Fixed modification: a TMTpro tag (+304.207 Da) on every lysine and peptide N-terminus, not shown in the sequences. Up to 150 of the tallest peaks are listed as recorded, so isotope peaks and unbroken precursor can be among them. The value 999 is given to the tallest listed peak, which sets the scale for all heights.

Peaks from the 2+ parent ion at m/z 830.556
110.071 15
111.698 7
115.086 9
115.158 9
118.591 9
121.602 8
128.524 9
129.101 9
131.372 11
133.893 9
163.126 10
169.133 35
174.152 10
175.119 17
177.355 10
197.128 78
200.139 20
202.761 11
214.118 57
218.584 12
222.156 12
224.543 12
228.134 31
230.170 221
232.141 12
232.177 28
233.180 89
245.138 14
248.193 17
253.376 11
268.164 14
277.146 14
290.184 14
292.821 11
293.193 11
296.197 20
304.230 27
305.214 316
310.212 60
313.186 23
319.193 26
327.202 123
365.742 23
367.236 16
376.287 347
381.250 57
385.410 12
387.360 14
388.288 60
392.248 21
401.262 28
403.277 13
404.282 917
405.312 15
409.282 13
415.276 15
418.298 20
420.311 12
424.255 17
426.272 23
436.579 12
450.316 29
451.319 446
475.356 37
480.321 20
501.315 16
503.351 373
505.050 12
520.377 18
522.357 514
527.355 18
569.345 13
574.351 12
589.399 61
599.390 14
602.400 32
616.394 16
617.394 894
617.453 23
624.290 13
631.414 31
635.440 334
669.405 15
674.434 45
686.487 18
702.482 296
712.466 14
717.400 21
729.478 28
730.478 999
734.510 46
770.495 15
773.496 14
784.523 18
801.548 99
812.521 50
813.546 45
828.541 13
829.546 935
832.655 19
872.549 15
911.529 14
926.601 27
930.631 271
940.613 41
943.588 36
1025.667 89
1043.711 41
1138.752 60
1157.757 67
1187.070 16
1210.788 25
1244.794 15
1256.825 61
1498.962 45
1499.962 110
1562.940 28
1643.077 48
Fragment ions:
- 451.319: y1+
- 522.357: y2+
- 635.440: y3+
- 734.510: y4+
- 930.631: y6+
- 1043.711: y7+
- 1157.757: y8+
- 1256.825: y9+
- 404.282: b1+
- 503.351: b2+
- 617.394: b3+
- 730.478: b4+
- 926.601: b6+
- 1025.667: b7+
- 1138.752: b8+
- 712.466: b4-H2O+
- 812.521: b5-NH3+
- 376.287: a1+
- 475.356: a2+
- 589.399: a3+
- 702.482: a4+
- 169.133: internal VP-CO
- 197.128: internal VP
- 200.139: internal NI-CO
- 214.118: internal VN
- 228.134: internal NI
- 296.197: internal VPV
- 310.212: internal IVP
- 327.202: internal VNI
- 381.250: internal PVIA
- 409.282: internal IVPV
- 424.255: internal NIVP
- 426.272: internal VNIV
- 305.214: tag ion
Best match: VVNIVPVIAK (confidence 0.99)
Protein: Septin-9 (Septin9, Q80UG5)
Residues: 434-443
Residues the ladder does not order: V5-P6

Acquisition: Organism: Mus musculus. Experimental condition: strain: C57BL/6J; genotype: wild type; mixed in run: ages 6, 15, 24 and 30 months. enzyme=trypsin. Instrument: Orbitrap Fusion Lumos.